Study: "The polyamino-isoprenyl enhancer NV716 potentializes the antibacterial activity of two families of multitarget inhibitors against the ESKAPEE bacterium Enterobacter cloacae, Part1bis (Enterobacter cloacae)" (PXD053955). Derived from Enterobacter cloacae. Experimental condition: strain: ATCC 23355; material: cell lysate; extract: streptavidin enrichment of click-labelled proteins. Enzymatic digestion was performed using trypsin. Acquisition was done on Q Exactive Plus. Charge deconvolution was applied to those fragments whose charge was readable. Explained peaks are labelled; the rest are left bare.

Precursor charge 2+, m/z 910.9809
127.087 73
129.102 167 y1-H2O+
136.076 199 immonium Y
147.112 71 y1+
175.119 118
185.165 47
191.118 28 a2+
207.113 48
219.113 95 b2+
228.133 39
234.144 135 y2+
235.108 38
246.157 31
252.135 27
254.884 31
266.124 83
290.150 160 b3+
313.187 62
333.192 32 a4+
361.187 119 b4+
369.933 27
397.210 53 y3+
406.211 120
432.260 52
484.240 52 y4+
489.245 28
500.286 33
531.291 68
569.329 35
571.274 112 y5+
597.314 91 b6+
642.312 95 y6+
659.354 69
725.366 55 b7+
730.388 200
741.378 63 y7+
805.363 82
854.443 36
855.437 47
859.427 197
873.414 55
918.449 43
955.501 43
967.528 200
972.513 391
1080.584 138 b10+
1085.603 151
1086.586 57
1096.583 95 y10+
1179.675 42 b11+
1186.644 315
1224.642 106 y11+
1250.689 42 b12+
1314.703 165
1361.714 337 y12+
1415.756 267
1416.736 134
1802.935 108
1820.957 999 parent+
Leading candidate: AFAAVHQELIVASSYSK
Certainty: confident
Monoisotopic mass: 1819.9468 Da | Precursor mass error: +0.2 ppm | Backbone bonds with an ion: 13 of 16